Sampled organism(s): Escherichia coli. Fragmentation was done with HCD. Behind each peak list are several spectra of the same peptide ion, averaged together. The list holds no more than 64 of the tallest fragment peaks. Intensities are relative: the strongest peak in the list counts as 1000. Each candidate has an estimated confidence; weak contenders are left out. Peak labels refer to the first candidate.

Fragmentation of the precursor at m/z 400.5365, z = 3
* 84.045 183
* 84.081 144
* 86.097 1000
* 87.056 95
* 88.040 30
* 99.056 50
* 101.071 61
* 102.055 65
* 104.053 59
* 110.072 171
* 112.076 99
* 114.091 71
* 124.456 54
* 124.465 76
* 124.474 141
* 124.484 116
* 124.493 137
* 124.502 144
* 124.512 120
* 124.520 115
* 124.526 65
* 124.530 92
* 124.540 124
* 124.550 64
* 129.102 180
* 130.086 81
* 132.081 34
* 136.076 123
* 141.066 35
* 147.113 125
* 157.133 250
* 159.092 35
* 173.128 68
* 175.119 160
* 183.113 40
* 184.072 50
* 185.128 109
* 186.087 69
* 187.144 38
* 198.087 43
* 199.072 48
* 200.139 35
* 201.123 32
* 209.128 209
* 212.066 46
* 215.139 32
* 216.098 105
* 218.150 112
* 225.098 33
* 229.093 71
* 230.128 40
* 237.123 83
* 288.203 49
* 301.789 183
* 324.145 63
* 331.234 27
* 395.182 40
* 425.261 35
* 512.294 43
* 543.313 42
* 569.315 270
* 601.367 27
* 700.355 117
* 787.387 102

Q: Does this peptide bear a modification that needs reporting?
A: None to report.

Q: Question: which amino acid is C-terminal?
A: That is arginine (R).

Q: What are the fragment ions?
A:
175.119	y1 +R
288.203	y2 +L
425.261	y3 +H
512.294	y4 +S
569.315	y5 +G
700.355	y6 +M
787.387	y7 +S
185.128	b2 +LA
157.133	a2
86.097	Imm-L/I
87.056	Imm-N
104.053	Imm-M
110.072	Imm-H

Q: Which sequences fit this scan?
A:
1. LANNSMGSHLR (99%)

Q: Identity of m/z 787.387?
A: The peak at m/z 787.387 is assigned to y7, which represents the last 7 residues (SMGSHLR), charge 1+.

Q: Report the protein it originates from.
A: Ribosomal protein S12 methylthiotransferase accessory factor YcaO (ycaO, P75838), residues 401 to 411.

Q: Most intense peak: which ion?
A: The peak at m/z 86.097 comes from Imm-L/I, that is, the immonium ion of leucine or isoleucine.

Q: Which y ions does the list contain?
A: y1, y2, y3, y4, y5, y6 and y7.